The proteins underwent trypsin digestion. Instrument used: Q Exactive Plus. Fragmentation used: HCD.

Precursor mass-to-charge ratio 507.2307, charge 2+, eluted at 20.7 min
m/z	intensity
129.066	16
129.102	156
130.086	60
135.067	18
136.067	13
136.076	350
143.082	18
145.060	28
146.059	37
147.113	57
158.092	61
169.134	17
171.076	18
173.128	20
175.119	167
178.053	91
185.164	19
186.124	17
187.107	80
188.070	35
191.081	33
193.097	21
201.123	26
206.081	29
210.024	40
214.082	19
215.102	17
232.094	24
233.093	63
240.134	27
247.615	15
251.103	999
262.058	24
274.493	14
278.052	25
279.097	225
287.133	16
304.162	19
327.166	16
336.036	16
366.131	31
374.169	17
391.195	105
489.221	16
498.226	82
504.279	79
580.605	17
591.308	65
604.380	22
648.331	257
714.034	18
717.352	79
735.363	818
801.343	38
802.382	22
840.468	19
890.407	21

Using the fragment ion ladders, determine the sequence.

Converting the precursor at m/z 507.2307 (2+) to neutral mass gives 1012.447 Da.

Take water plus a proton (19.018) as the start and read the y series from the C-terminus:
y1 175.119: +156.101 = R
y2 304.162: +129.043 = E
y3 391.195: +87.033 = S
y4 504.279: +113.084 = L/I
y5 591.308: +87.029 = S
y6 648.331: +57.023 = G
y7 735.363: +87.032 = S
Whole peptide (MH+) minus the last y ion: 278.09 = possibly D + Y, or F + M, or M + M(+15.99) (order not shown)

From the N-terminus, the b series, with one proton (1.007) as its origin:
b2 279.097: +278.090 = possibly D + Y, or F + M, or M + M(+15.99) (order not shown)
b3 366.131: +87.034 = S

Partial sequence: (278.090 Da)SGSLSER. L = Leu or Ile.

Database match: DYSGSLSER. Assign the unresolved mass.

278.090 = DY (calculated 278.090)
Peptide mass: 1012.446 Da (calculated).

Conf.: near certain, 99%
Peak labels:
y1 175.119
y2 304.162
y3 391.195
y4 504.279
y5 591.308
y6 648.331
y7 735.363
b2 279.097
b3 366.131
y1-NH3 158.092
y2-NH3 287.133
y3-NH3 374.169
y7-H2O 717.352
a2 251.103
parent-H2O++ 498.226
int(SG) 145.060
int(SL-CO) 173.128
int(SL) 201.123
int(SGS-H2O) 214.082
int(SGS) 232.094
Y immonium 136.076